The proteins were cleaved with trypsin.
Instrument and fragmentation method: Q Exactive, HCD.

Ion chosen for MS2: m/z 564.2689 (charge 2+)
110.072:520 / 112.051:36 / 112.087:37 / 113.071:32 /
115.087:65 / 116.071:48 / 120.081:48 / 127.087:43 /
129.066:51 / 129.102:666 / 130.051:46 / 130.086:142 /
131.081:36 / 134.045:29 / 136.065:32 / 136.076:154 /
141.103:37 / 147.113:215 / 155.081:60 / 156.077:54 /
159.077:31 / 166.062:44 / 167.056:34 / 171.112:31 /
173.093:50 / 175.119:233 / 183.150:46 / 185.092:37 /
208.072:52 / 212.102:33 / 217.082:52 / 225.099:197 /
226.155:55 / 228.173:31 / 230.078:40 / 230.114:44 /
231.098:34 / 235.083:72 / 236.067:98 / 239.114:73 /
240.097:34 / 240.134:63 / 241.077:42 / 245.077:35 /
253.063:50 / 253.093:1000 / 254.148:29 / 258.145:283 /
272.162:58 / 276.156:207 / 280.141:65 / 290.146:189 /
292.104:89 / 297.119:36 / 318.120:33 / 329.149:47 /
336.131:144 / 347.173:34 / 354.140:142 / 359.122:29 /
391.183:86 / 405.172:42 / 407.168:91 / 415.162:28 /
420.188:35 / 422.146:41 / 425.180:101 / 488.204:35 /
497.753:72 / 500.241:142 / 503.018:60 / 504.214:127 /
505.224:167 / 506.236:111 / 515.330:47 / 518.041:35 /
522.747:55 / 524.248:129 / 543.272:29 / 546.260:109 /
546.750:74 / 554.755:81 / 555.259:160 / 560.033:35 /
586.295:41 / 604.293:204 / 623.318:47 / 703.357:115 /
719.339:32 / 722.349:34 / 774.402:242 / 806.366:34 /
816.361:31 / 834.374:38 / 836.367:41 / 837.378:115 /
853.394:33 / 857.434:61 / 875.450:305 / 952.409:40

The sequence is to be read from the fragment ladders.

Neutral mass 1126.523 Da (precursor m/z 564.2689, 2+).

y series read C-terminus first; origin at water plus a proton (19.018):
y1 147.113: +128.095 = K
y2 276.156: +129.043 = E
y3 391.183: +115.027 = D
y4 505.224: +114.041 = N
y5 604.293: +99.069 = V
y6 703.357: +99.064 = V
y7 774.402: +71.045 = A
y8 875.450: +101.048 = T
What is left from the last y ion to MH+: 252.08 = tentatively D + H, order unknown

b ions: N-terminus first, starting mass one proton (1.007):
b2 253.093: +252.086 = tentatively D + H, order unknown
b3 354.140: +101.047 = T
b4 425.180: +71.040 = A
b5 524.248: +99.068 = V
b6 623.318: +99.070 = V

These steps get as far as [252.086]TAVVNDEK, leaving the gaps open.

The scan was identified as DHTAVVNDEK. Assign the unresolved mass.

DH accounts for the 252.086 gap (calc. 252.086).
Its calculated mass is 1126.525 Da, and the precursor gives 1126.523.

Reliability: 0.99
Explained peaks: 253.093: b(2) | 129.102: y(1)-18 | 110.072: imm. H | 875.450: y(8) | 258.145: y(2)-18 | 774.402: y(7) | 147.113: y(1) | 276.156: y(2) | 604.293: y(5) | 225.099: a(2) | 505.224: y(4) | 555.259: p-18^2+ | 336.131: b(3)-18 | 130.086: y(1)-17 | 354.140: b(3) | 524.248: b(5) | 703.357: y(6) | 506.236: b(5)-18 | 425.180: b(4) | 407.168: b(4)-18 | 391.183: y(3) | 239.114: internal-HT | 497.753: y(9)-18^2+ | 235.083: b(2)-18 | 857.434: y(8)-18 | 155.081: internal-TA-18 | 272.162: internal-TAV | 217.082: internal-DE-28 | 173.093: internal-TA | 623.318: b(6) | 329.149: internal-VND | 230.078: internal-ND | 834.374: b(8)-18 | 488.204: y(4)-17 | 245.077: internal-DE | 719.339: b(7)-18 | 171.112: internal-AV | 359.122: internal-NDE | 254.148: internal-TAV-18